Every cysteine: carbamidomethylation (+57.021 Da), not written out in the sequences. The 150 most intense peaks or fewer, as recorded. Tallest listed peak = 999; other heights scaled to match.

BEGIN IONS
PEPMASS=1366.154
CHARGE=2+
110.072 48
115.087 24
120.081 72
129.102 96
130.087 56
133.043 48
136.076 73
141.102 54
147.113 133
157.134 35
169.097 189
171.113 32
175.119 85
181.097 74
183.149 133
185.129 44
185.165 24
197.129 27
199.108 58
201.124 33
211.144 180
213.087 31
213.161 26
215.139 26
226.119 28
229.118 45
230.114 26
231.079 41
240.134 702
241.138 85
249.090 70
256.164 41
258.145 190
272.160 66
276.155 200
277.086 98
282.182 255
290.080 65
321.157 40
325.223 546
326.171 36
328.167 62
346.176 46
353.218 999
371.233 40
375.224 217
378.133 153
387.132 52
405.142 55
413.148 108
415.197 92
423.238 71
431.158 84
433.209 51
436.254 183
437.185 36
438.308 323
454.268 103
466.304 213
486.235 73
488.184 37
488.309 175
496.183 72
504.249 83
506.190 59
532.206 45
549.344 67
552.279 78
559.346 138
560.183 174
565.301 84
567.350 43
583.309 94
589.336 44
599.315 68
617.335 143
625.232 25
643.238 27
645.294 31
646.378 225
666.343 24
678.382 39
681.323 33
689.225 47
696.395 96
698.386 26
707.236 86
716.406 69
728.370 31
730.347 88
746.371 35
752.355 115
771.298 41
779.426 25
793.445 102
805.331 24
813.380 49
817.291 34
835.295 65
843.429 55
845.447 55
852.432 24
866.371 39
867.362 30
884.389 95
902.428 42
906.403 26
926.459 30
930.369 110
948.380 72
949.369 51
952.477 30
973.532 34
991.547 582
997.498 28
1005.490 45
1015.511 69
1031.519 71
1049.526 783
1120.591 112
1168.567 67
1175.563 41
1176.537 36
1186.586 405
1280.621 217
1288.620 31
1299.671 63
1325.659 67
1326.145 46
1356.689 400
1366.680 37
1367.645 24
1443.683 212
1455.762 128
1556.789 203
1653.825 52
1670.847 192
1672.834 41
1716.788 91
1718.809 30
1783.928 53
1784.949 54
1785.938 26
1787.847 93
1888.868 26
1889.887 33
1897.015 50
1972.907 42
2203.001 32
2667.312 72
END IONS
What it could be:
1) LPAAITEM(ox)TACLYCEPTFSALVEK	very high, 99%
Formula: C120H191N27O39S3
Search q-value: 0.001
From protein: DNA topoisomerase (LOC118271172, A0A9R0D763)
Residues: 788-811
Organism: Spodoptera frugiperda
Measured neutral mass: 2730.293 Da
Peak assignments:
353.22: b4
240.13: internal PAA
991.55: y9
325.22: a4
438.31: a5
282.18: b3
646.38: y6
375.22: y3
1280.62: y11
466.30: b5
1443.68: y12
276.16: y2
258.15: y2-18
211.14: b2
488.31: y4
378.13: internal TEM(ox)
559.35: y5
147.11: y1
183.15: a2
1120.59: y10
454.27: internal PAAIT
793.45: y7
129.10: y1-18
696.40: b7
583.31: internal PAAITE
1787.85: y15
1716.79: y14
241.14: internal PAA iso1
504.25: internal PTFSA
136.08: imm. Y
120.08: imm. F
1015.51: b10
549.34: b6-18
272.16: internal SAL
328.17: internal PTF-18
130.09: y1-17
843.43: b8
387.13: internal CEP
433.21: internal PTFS
133.04: imm. C(cam)
346.18: internal PTF
567.35: b6
256.16: internal AAI
678.38: b7-18
488.18: internal CEPT
437.19: internal CLY
973.53: y9-18
1889.89: y16 iso1
1288.62: b12
926.46: b9-18
997.50: b10-18
1888.87: y16
779.43: b8-64

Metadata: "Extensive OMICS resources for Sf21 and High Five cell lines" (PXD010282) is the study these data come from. The study's record names Spodoptera frugiperda and Trichoplusia ni. Recorded for this sample: strain: Sf21; material: cells; extract: tryptic peptides, high pH reversed-phase prefractionated; method: MaxQuant Andromeda peak list, HCD FTMS. The proteins were cleaved with trypsin. Fragment m/z values are singly charged equivalents where a charge could be assigned, and as recorded otherwise.